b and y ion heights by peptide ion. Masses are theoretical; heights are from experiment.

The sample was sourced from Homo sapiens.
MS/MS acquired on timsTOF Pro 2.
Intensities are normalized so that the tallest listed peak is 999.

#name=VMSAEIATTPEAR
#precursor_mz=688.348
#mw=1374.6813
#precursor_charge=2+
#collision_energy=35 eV
"Product m/z","INTENSITY","ion"
"231.116","999","b(2)"
"472.251","176","y(4)"
"518.228","353","b(5)"
"631.312","382","b(6)"
"674.347","485","y(6)"
"745.384","896","y(7)"
"858.468","529","y(8)"
"1145.580","558","y(11)"
//

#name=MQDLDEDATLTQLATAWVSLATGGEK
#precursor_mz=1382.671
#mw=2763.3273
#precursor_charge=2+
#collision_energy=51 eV
"Product m/z","INTENSITY","ion"
"390.198","438","y(4)"
"488.217","999","b(4)"
"491.246","683","y(5)"
"562.283","526","y(6)"
"732.287","473","b(6)"
"762.399","421","y(8)"
"861.468","386","y(9)"
"1047.547","614","y(10)"
"1118.584","175","y(11)"
"1132.483","526","b(10)"
"1219.632","561","y(12)"
"1290.669","368","y(13)"
"1361.589","859","b(12)"
"1403.753","561","y(14)"
"1474.673","841","b(13)"
"1531.812","193","y(15)"
"1545.710","508","b(14)"
"1632.859","824","y(16)"
"1646.758","175","b(15)"
//

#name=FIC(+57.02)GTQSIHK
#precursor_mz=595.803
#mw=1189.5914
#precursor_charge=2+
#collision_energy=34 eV
"Product m/z","INTENSITY","ion"
"284.172","206","y(2)"
"397.256","367","y(3)"
"421.190","705","b(3)"
"484.288","397","y(4)"
"612.346","514","y(5)"
"713.394","749","y(6)"
"770.416","999","y(7)"
"930.446","485","y(8)"
"1043.530","382","y(9)"
//

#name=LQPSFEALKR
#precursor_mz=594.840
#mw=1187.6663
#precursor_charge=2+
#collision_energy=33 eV
"Product m/z","INTENSITY","ion"
"487.335","959","y(4)"
"616.378","586","y(5)"
"763.446","999","y(6)"
"850.478","413","y(7)"
"947.531","786","y(8)"
"1014.562","466","b(9)"
//

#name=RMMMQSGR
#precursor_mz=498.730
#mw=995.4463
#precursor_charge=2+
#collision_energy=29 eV
"Product m/z","INTENSITY","ion"
"232.140","445","y(2)"
"288.149","643","b(2)"
"319.172","346","y(3)"
"419.189","465","b(3)"
"447.231","406","y(4)"
"550.230","376","b(4)"
"578.271","682","y(5)"
"678.288","277","b(5)"
"709.312","455","y(6)"
"765.320","99","b(6)"
"822.342","722","b(7)"
"840.352","999","y(7)"
//

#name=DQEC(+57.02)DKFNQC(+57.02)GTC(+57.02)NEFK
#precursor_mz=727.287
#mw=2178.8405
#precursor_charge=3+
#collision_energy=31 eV
"Product m/z","INTENSITY","ion"
"244.093","470","b(2)"
"294.181","574","y(2)"
"373.135","418","b(3)"
"423.224","82","y(3)"
"508.202","373","y(8)^2+"
"519.203","626","b(8)^2+"
"533.166","82","b(4)"
"537.267","500","y(4)"
"572.232","194","y(9)^2+"
"583.233","328","b(9)^2+"
"629.253","410","y(10)^2+"
"648.193","731","b(5)"
"663.248","336","b(10)^2+"
"697.297","186","y(5)"
"742.282","440","b(12)^2+"
"766.835","186","y(12)^2+"
"776.288","306","b(6)"
"798.345","425","y(6)"
"822.298","320","b(13)^2+"
"824.348","738","y(13)^2+"
"855.367","999","y(7)"
"904.363","544","y(14)^2+"
"923.356","447","b(7)"
"943.841","403","b(15)^2+"
"968.885","470","y(15)^2+"
"1015.397","268","y(8)"
"1017.375","328","b(16)^2+"
"1037.399","231","b(8)"
"1143.456","75","y(9)"
"1165.458","209","b(9)"
"1257.499","306","y(10)"
//

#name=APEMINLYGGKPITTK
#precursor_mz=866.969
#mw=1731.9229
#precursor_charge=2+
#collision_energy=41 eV
"Product m/z","INTENSITY","ion"
"298.140","298","b(3)"
"429.180","169","b(4)"
"542.264","376","b(5)"
"559.345","350","y(5)"
"656.307","739","b(6)"
"769.391","415","b(7)"
"801.483","130","y(8)"
"964.546","636","y(9)"
"1191.673","999","y(11)"
"1304.757","272","y(12)"
//

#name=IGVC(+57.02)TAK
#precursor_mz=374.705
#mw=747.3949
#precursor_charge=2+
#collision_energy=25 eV
"Product m/z","INTENSITY","ion"
"319.198","305","y(3)"
"479.228","999","y(4)"
"578.297","180","y(5)"
"602.297","425","b(6)"
"635.318","622","y(6)"
//

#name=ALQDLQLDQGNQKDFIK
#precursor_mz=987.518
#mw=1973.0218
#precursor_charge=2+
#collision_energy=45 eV
"Product m/z","INTENSITY","ion"
"313.187","999","b(3)"
"407.265","573","y(3)"
"428.214","853","b(4)"
"522.292","373","y(4)"
"541.298","759","b(5)"
"650.387","573","y(5)"
"669.357","693","b(6)"
"778.446","453","y(6)"
"782.441","679","b(7)"
"897.468","146","b(8)"
"949.510","506","y(8)"
"1025.526","466","b(9)"
"1077.569","320","y(9)"
"1192.596","706","y(10)"
"1305.680","386","y(11)"
"1324.649","173","b(12)"
"1433.738","146","y(12)"
"1452.744","386","b(13)"
"1546.822","386","y(13)"
"1567.771","599","b(14)"
//

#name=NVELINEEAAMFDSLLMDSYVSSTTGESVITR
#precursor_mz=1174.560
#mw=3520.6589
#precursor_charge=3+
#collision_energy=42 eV
"Product m/z","INTENSITY","ion"
"276.167","342","y(2)"
"389.251","710","y(3)"
"456.245","355","b(4)"
"569.329","408","b(5)"
"575.351","329","y(5)"
"761.415","644","y(7)"
"862.463","434","y(8)"
"963.511","263","y(9)"
"1050.543","329","y(10)"
"1081.020","276","y(20)^2+"
"1137.575","552","y(11)"
"1361.641","841","b(12)"
"1486.738","999","y(14)"
"1601.765","263","y(15)"
//